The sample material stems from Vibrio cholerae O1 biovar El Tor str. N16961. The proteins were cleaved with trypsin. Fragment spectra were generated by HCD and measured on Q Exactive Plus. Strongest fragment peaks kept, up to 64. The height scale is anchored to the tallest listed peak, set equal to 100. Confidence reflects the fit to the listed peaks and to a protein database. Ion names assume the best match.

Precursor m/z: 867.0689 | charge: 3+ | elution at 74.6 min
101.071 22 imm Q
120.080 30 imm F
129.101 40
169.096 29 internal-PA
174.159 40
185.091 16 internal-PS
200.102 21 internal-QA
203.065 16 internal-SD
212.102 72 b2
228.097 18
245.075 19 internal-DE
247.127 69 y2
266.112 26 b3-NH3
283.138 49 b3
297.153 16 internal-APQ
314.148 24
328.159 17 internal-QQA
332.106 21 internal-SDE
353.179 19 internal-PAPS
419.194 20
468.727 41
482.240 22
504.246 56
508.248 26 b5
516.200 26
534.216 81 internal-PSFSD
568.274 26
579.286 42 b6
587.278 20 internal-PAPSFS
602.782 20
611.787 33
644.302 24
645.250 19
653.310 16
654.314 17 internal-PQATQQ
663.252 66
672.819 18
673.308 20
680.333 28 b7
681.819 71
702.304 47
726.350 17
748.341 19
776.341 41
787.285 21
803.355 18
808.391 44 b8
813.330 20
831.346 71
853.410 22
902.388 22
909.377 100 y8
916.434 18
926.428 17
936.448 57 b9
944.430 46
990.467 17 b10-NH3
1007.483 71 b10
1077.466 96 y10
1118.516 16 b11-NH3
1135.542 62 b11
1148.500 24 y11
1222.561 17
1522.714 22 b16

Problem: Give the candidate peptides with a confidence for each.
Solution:
#1 NPAPQATQQAQSTGAAPAPSFSDELD: confident, 99%

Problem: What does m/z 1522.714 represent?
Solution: The m/z 1522.714 peak is b16, meaning the first 16 residues (NPAPQATQQAQSTGAA), charge 1+.

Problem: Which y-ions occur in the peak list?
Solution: y2, y8, y10 and y11.